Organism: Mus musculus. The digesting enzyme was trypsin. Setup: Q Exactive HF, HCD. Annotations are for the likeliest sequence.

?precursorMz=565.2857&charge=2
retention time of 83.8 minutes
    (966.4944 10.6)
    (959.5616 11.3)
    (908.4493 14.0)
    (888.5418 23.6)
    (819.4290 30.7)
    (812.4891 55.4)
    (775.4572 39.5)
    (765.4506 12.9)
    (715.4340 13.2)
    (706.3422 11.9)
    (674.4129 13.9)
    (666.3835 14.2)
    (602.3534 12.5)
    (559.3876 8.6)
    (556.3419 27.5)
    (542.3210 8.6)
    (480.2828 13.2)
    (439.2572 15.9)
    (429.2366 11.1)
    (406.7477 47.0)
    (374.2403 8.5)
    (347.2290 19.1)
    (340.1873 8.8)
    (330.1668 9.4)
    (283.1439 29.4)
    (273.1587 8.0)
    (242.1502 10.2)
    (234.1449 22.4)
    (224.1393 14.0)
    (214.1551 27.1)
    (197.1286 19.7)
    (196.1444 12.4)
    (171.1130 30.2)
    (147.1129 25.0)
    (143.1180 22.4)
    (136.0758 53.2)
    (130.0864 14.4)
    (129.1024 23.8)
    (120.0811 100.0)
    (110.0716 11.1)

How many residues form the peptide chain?
9 residues in total.

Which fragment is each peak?
147.1129 y1 +K
706.3422 y6
819.4290 y7 +L
966.4944 y8 +F
129.1024 y1-18
130.0864 y1-17
283.1439 a2
120.0811 imm F
136.0758 imm Y

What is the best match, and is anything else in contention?
YFLEEMGIK, very high, 99%
Probably co-isolated: QLITDLVISK, charge 2, m/z 565.35; its peaks: y2 234.1449, b2 242.1502, y3 347.2290, y6 674.4129, y7 775.4572, y8 888.5418